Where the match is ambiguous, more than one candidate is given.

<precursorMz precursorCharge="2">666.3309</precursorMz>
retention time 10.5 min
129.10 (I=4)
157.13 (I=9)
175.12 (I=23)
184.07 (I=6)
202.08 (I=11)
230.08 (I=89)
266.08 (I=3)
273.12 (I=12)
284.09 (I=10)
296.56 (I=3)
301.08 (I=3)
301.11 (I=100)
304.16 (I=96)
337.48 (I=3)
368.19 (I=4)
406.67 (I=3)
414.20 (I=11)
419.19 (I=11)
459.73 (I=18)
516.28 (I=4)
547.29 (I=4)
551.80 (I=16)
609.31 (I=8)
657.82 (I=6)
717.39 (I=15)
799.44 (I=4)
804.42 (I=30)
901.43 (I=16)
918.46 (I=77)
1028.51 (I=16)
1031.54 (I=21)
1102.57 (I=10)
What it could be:
1. NDAINSGLKDER - 0.99
Theoretical neutral mass: 1330.6477 Da; Order not fixed by the main ion series: G7-L8
Ion assignments:
129.10 (I=4) ?
157.13 (I=9) ?
175.12 (I=23) y1
184.07 (I=6) ?
202.08 (I=11) a2
230.08 (I=89) b2
266.08 (I=3) ?
273.12 (I=12) a3
284.09 (I=10) b3-NH3
296.56 (I=3) ?
301.08 (I=3) ?
301.11 (I=100) b3
304.16 (I=96) y2
337.48 (I=3) ?
368.19 (I=4) ?
406.67 (I=3) ?
414.20 (I=11) b4
419.19 (I=11) y3
459.73 (I=18) y8++
516.28 (I=4) y9++
547.29 (I=4) y4
551.80 (I=16) y10++
609.31 (I=8) y11++
657.82 (I=6) p-NH3++
717.39 (I=15) y6
799.44 (I=4) ?
804.42 (I=30) y7
901.43 (I=16) y8-NH3
918.46 (I=77) y8
1028.51 (I=16) b10
1031.54 (I=21) y9
1102.57 (I=10) y10

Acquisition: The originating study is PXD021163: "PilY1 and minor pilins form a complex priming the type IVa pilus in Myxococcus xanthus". The material is from Myxococcus xanthus DK 1622. Recorded for this sample: strain: DK1622 derivative. enzyme=trypsin. Spectrometer: Q Exactive.